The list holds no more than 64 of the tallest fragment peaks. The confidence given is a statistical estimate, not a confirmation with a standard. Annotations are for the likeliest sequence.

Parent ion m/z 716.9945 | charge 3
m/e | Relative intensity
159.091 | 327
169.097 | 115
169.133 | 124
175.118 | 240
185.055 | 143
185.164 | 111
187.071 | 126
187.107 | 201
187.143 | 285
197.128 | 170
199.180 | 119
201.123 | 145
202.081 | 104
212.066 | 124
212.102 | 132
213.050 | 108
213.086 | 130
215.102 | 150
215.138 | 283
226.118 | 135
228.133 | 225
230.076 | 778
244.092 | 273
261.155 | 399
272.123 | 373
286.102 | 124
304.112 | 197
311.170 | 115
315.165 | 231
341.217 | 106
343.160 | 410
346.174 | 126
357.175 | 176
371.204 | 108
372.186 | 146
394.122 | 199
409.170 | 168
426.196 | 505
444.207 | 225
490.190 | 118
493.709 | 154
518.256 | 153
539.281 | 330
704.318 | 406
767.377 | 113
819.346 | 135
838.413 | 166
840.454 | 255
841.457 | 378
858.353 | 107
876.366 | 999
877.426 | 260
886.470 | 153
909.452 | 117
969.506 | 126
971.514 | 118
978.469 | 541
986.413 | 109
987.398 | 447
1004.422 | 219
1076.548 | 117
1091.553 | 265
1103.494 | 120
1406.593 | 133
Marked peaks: 261.155: y2 +NK, 518.256: y4 +EQ, 704.318: y6 +GE, 819.346: y7 +D, 876.366: y8 +G, 1004.422: y9 +Q, 1103.494: y10 +V, 1406.593: y13 +TSD, 230.076: b2 +DN, 343.160: b3 +L, 444.207: b4 +T, 371.204: y3-18, 372.186: y3-17, 858.353: y8-18, 986.413: y9-18, 987.398: y9-17, 493.709: y9-18^2, 212.066: b2-18, 213.050: b2-17, 426.196: b4-18, 539.281: b5-18, 202.081: a2, 315.165: a3, 187.071: int GE, 187.107: int DV-28, 187.143: int LT-28, 197.128: int LT-18, 215.102: int DV, 215.138: int LT, 228.133: int NL, 286.102: int TSD-18, 304.112: int TSD, 490.190: int WTSD, 159.091: imm(W)
Proposed peptide: DNLTLWTSDVQGDGEEQNK (99%)
Formula: C89H137N25O37
Theoretical neutral mass: 2147.9607 Da
Bond coverage: 11 of 18
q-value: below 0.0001
Source protein: 14-3-3 protein epsilon (LOC115593449, A0A671W001)
Species: Sparus aurata
Precursor neutral mass: 2147.962 Da
Residues whose order the peaks leave open: D1-N2, L5-W6, T7-D9, G14-E15, E16-Q17, N18-K19

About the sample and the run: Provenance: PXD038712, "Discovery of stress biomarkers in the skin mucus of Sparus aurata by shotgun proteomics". The sample derives from Sparus aurata. Sample conditions: material: skin mucus; treatment: hypoxia. The protein sample was treated with trypsin for digestion. The peptides were measured on Q Exactive.